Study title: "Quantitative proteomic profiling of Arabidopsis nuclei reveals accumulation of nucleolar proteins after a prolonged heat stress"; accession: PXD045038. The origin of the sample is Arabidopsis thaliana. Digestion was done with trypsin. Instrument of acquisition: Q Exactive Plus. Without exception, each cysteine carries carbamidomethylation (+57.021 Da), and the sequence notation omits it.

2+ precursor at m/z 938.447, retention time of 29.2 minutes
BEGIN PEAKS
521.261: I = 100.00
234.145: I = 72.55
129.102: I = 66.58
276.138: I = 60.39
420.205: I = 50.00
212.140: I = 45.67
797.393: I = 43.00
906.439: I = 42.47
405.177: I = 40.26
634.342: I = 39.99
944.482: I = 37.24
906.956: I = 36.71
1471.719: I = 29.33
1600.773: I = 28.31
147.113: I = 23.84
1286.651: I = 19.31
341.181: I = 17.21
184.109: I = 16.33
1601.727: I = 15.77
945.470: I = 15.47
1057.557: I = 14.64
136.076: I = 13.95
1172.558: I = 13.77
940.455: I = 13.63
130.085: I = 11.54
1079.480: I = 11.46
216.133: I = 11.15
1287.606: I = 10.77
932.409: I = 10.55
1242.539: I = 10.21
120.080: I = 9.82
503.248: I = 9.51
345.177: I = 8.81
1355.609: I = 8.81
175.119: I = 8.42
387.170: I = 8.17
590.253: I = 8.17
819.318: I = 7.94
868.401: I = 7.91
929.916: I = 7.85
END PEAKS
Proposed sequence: M[Oxidation]KEGQNDIFYITGESK
Confidence: firm
Formula: C81H126N20O29S | Bonds covered: 11 of 15 | Observed mass: 1874.879 Da | Order not fixed by the main ion series: M1-K2, G4-Q5, N6-D7, G13-E14
Peaks accounted for: y5 at 521.261, y2 at 234.145, y1-H2O at 129.102, b2 at 276.138, y4 at 420.205, b2-CH4SO at 212.140, y7 at 797.393, parent-CH4SO++ at 906.439, b3 at 405.177, y6 at 634.342, y8 at 944.482, y13 at 1471.719, y14 at 1600.773, y1 at 147.113, y11 at 1286.651, b3-CH4SO at 341.181, y9 at 1057.557, imm. Y at 136.076, y1-NH3 at 130.085, b9 at 1079.480, y2-H2O at 216.133, b8 at 932.409, b10 at 1242.539, imm. F at 120.080, y5-H2O at 503.248, y3-H2O at 345.177, b11 at 1355.609, b3-H2O at 387.170, b5 at 590.253, b7 at 819.318, parent-NH3++ at 929.916